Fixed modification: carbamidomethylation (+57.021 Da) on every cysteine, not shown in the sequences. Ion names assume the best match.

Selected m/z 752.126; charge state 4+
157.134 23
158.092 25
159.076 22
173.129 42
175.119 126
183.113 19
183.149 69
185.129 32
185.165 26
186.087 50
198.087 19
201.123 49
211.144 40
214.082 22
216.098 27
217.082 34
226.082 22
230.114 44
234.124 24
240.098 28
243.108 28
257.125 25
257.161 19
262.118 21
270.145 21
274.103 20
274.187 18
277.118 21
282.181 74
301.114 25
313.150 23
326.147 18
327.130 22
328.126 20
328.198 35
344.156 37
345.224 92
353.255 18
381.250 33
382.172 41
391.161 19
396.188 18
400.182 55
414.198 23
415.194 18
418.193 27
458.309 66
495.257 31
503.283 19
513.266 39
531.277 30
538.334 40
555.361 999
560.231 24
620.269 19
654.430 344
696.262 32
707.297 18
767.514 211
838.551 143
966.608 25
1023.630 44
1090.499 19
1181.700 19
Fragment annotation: 175.119 [y1 +R], 274.187 [y2 +V], 345.224 [y3 +A], 458.309 [y4 +I], 555.361 [y5 +P], 654.430 [y6 +V], 767.514 [y7 +I], 838.551 [y8 +A], 966.608 [y9 +Q], 1023.630 [y10 +G], 1181.700 [y12 +GT], 201.123 [b2 +LS], 531.277 [b6], 1090.499 [b11], 158.092 [y1-NH3], 257.161 [y2-NH3], 328.198 [y3-NH3], 538.334 [y5-NH3], 183.113 [b2-H2O], 270.145 [b3-H2O], 414.198 [b5-H2O], 513.266 [b6-H2O], 173.129 [a2], 503.283 [a6], 157.134 [int(AI-CO)], 159.076 [int(GT)], 183.149 [int(PI-CO)], 185.129 [int(AI)], 186.087 [int(GQ)], 198.087 [int(NT-H2O)], 211.144 [int(PI)], 216.098 [int(NT)], 217.082 [int(SE)], 230.114 [int(TQ)], 234.124 [int(NF-CO)], 243.108 [int(QN)], 257.125 [int(GQA)], 262.118 [int(NF)], 274.103 [int(TDG)], 277.118 [int(FE)], 282.181 [int(PIA)], 326.147 [int(TQN-H2O)], 344.156 [int(TQN)], 381.250 [int(AIVP)], 391.161 [int(NFE)]
Peptide matches:
  LSSGSVSETQNFEQNTDGTGQAIVPIAVR [0.99]
Calculated monoisotopic mass: 3004.4738 Da
Explained intensity: 87%
Cleavages seen: 14 of 28
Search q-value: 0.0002
Organism: Equus caballus
Stretches of unproven order: L1-S2, S3-V6, S7-N11, F12-D17, G18-T19

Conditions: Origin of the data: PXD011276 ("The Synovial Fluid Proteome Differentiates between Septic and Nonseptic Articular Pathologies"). Sample organism: Equus caballus. Experimental condition: material: synovial fluid; health: osteochondrosis; extract: ProteoMiner low-abundance protein enrichment, on-bead tryptic digest. The peptides come from proteins digested with trypsin. Instrument: Q Exactive.